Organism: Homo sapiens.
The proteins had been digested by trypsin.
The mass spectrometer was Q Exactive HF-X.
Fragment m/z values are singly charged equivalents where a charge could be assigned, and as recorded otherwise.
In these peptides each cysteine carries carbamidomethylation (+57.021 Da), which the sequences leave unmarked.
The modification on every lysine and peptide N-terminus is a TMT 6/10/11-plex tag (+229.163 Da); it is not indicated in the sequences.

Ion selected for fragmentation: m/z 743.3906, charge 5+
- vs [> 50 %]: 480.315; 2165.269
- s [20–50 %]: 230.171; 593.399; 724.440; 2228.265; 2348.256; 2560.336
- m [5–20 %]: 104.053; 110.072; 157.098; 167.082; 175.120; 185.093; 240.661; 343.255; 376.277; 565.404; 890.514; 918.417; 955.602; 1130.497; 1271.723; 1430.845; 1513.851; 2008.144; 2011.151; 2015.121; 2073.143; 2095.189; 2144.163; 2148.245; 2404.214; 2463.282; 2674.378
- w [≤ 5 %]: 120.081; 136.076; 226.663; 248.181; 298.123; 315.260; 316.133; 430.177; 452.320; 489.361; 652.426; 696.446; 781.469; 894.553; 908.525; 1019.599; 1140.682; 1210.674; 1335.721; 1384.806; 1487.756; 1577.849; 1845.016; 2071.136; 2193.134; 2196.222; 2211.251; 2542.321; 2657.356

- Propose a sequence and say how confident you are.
  IHIMPSMNPDGFEAVKKPDCYYSIGR
Confidence: confident, 99%

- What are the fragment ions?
  175.120: y1 +R
918.417: y7
1130.497: y9 +PD
1487.756: y10 +K
1845.016: y11 +K
2015.121: y13 +AV
2144.163: y14 +E
2348.256: y16 +GF
2463.282: y17 +D
2560.336: y18 +P
2674.378: y19 +N
343.255: b1 +I
480.315: b2 +H
240.661: b2^2
593.399: b3 +I
724.440: b4 +M
908.525: b6 +PS
2542.321: y18-18
2657.356: y19-17
890.514: b6-18
315.260: a1
452.320: a2
565.404: a3
696.446: a4
157.098: internal PS-28
167.082: internal PS-18
185.093: internal PS
298.123: internal MPS-18
316.133: internal MPS
430.177: internal PSMN
104.053: imm(M)
110.072: imm(H)
120.081: imm(F)
136.076: imm(Y)
230.171: whole tag